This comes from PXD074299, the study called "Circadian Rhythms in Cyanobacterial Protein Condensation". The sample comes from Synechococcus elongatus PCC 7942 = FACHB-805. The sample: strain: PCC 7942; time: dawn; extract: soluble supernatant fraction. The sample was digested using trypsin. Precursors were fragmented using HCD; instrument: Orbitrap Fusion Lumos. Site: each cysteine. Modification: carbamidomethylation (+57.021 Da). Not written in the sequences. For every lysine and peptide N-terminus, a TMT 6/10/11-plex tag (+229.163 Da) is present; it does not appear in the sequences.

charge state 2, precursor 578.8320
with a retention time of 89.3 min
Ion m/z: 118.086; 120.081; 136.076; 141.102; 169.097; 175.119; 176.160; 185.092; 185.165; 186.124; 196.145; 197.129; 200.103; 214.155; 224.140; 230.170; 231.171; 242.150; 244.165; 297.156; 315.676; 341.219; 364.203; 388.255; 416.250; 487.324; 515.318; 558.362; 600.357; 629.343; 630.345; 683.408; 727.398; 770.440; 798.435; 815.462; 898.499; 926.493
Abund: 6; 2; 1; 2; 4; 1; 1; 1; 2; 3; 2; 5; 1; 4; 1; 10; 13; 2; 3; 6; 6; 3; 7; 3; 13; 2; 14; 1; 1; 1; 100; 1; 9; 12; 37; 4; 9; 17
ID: WVDPAQLV
Assignment confidence: 0.99
Alternatives: -
Matched intensity: 85%
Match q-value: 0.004
Taxon: Synechococcus elongatus
Neutral mass: 1155.649 Da
Matched peaks: 630.345 (b(3)); 798.435 (b(5)); 926.493 (b(6)); 515.318 (b(2)); 231.171 (y(2)); 416.250 (b(1)); 770.440 (a(5)); 230.170 (tag ion); 727.398 (b(4)); 898.499 (a(6)); 118.086 (y(1)); 297.156 (internal PAQ); 214.155 (internal QL-CO); 169.097 (internal PA); 388.255 (a(1)); 341.219 (y(3)-H2O); 141.102 (internal PA-CO); 487.324 (a(2)); 242.150 (internal QL); 200.103 (internal AQ)